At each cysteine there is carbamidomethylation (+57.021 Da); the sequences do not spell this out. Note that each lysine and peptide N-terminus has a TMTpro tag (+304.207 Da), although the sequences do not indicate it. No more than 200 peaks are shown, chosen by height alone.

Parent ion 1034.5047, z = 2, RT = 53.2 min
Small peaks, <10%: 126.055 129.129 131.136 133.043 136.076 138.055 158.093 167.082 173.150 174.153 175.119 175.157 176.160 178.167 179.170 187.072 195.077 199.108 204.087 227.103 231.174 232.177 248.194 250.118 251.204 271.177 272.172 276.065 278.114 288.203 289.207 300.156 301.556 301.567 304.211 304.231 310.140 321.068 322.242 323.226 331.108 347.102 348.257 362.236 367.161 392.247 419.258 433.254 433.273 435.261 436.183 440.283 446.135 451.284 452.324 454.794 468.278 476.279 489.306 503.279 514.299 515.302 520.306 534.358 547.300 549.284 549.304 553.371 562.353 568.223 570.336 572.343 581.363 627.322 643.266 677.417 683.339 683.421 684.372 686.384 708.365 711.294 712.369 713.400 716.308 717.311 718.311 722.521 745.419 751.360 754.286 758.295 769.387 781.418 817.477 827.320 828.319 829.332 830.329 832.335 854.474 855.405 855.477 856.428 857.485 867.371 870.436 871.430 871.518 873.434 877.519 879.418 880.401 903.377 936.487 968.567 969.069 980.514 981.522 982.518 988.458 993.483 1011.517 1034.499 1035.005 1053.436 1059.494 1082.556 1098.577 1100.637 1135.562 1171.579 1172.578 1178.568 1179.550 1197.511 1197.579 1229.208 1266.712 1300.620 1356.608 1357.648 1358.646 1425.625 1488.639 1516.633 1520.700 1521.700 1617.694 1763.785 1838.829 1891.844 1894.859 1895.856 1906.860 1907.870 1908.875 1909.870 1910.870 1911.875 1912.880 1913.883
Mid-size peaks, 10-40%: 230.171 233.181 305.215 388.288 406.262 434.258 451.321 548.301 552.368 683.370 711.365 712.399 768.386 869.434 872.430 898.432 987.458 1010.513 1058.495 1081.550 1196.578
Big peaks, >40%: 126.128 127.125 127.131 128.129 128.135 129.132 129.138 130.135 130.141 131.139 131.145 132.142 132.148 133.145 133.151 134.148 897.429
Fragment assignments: 451.321 -> y1+, 552.368 -> y2+, 712.399 -> y3+, 872.430 -> y4+, 987.458 -> y5+, 1058.495 -> y6+, 1171.579 -> y7+, 1300.620 -> y8+, 1357.648 -> y9+, 1520.700 -> y10+, 434.258 -> b1+, 548.301 -> b2+, 711.365 -> b3+, 768.386 -> b4+, 897.429 -> b5+, 1010.513 -> b6+, 1081.550 -> b7+, 1196.578 -> b8+, 1356.608 -> b9+, 1516.633 -> b10+, 1617.694 -> b11+, 534.358 -> y2-H2O+, 855.405 -> y4-NH3+, 751.360 -> b4-NH3+, 879.418 -> b5-H2O+, 880.401 -> b5-NH3+, 993.483 -> b6-NH3+, 1178.568 -> b8-H2O+, 1179.550 -> b8-NH3+, 406.262 -> a1+, 520.306 -> a2+, 683.370 -> a3+, 869.434 -> a5+, 982.518 -> a6+, 1488.639 -> a10+, 1034.499 -> p++, 187.072 -> GE internal, 250.118 -> NY-CO internal, 276.065 -> DC internal, 278.114 -> NY internal, 300.156 -> GEL internal, 321.068 -> CC internal, 347.102 -> ADC internal, 133.043 -> Imm-C(cam), 136.076 -> Imm-Y, 305.215 -> tag ion, 126.128 -> tag reporter, 127.125 -> tag reporter, 127.131 -> tag reporter, 128.129 -> tag reporter, 128.135 -> tag reporter, 129.129 -> tag reporter, 129.132 -> tag reporter, 129.138 -> tag reporter, 130.135 -> tag reporter, 130.141 -> tag reporter, 131.136 -> tag reporter, 131.139 -> tag reporter, 131.145 -> tag reporter, 132.142 -> tag reporter, 132.148 -> tag reporter, 133.145 -> tag reporter, 133.151 -> tag reporter, 134.148 -> tag reporter, 435.261 -> b1+ iso1, 452.324 -> y1+ iso1, 549.304 -> b2+ iso1, 553.371 -> y2+ iso1, 684.372 -> a3+ iso1, 712.369 -> b3+ iso1, 713.400 -> y3+ iso1, 769.387 -> b4+ iso1, 870.436 -> a5+ iso1, 873.434 -> y4+ iso1, 898.432 -> b5+ iso1, 988.458 -> y5+ iso1, 1011.517 -> b6+ iso1, 1035.005 -> p++ iso1, 1059.494 -> y6+ iso1, 1082.556 -> b7+ iso1, 1172.578 -> y7+ iso1, 1197.579 -> b8+ iso1, 1358.646 -> y9+ iso1, 1521.700 -> y10+ iso1
Putative peptide: ENYGELADCCTK
Reliability: 0.99
Modifications: only the fixed ones | Elemental formula: C74[13C]14H140N18[15N]4O30S2 | Precursor mass error: +2.4 ppm | Share of listed intensity explained: 85% | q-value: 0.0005 | Protein match: Albumin (Alb, P07724) | Location: 106-117 | Species: Mus musculus | Residues whose order the peaks leave open: none

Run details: The sample analysed here came from Mus musculus. Experimental condition: material: brain. Protease: trypsin. The instrument was Q Exactive HF, and the fragmentation method was HCD.